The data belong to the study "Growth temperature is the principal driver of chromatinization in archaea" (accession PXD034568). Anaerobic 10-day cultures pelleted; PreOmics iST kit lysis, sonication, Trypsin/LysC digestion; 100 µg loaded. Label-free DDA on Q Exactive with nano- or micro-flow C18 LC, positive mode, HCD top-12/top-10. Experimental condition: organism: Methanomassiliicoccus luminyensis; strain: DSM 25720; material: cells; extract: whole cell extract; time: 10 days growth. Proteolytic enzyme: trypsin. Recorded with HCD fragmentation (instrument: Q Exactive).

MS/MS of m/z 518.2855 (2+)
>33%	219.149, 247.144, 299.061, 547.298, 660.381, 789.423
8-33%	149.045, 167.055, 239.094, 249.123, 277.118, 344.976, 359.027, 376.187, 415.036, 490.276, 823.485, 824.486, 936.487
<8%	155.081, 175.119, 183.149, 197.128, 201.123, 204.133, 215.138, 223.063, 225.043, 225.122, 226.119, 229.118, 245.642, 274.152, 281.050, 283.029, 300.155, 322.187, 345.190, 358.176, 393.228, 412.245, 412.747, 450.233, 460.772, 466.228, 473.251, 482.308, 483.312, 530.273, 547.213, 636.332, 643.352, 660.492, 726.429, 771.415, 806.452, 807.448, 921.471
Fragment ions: 175.119 y(1) +R, 322.187 y(2) +F, 393.228 y(3) +A, 490.276 y(4) +P, 245.642 y(4)(2+), 547.298 y(5) +G, 274.152 y(5)(2+), 660.381 y(6) +I, 789.423 y(7) +E, 936.487 y(8) +F, 247.144 b(2) +VF, 376.187 b(3) +E, 473.251 y(4)-NH3, 530.273 y(5)-NH3, 771.415 y(7)-H2O, 358.176 b(3)-H2O, 219.149 a(2), 155.081 internal-GP, 226.119 internal-GPA, 249.123 internal-FE-CO, 277.118 internal-FE, 300.155 internal-EIG
Top hit: VFEIGPAFR
Assignment confidence: very strong
Mods: none | Calculated monoisotopic mass: 1034.5549 Da | Bond coverage: 8 of 8 | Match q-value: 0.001 | Order not shown by the fragments: none